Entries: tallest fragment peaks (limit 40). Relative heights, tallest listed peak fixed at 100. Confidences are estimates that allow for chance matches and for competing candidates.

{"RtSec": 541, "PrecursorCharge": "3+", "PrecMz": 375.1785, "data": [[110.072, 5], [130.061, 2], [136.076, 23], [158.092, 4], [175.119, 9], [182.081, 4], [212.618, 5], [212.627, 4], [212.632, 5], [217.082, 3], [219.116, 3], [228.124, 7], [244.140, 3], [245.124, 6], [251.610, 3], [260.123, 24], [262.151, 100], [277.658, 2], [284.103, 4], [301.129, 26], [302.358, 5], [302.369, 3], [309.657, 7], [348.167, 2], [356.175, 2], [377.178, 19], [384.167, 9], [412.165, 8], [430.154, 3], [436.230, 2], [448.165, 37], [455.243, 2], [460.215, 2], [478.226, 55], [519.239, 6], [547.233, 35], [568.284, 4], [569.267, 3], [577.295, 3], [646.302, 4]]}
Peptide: YHM(ox)VVTDSR
Certainty: secure
Formula: C47H74N14O16S | Theoretical neutral mass: 1122.5128 Da | Error: +0.8 ppm | Intensity explained: 78% | Cleavages seen: 7 of 8 | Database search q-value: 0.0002 | Organism: Legionella pneumophila | Measured neutral mass: 1122.514 Da | Cleavage: one end was not made by the enzyme
Interpreted peaks: y2+ 262.151; y4+ 478.226; b3+ 448.165; b4+ 547.233; b2+ 301.129; immonium Y 136.076; y3+ 377.178; y1+ 175.119; b3-CH4SO+ 384.167; y2-NH3+ 245.124; a4+ 519.239; immonium H 110.072; b5+ 646.302; y1-NH3+ 158.092; int TD 217.082; y2-H2O+ 244.140; y5+ 577.295; b3-H2O+ 430.154; y4-H2O+ 460.215

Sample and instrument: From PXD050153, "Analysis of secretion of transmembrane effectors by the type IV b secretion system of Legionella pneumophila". organism=Legionella pneumophila. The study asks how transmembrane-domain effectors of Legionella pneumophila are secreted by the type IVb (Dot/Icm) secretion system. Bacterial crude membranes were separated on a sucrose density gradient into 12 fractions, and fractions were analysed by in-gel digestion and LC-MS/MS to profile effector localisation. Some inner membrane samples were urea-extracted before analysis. Peptides were produced with trypsin as the protease. The spectra come from Q Exactive, and fragmentation was by HCD.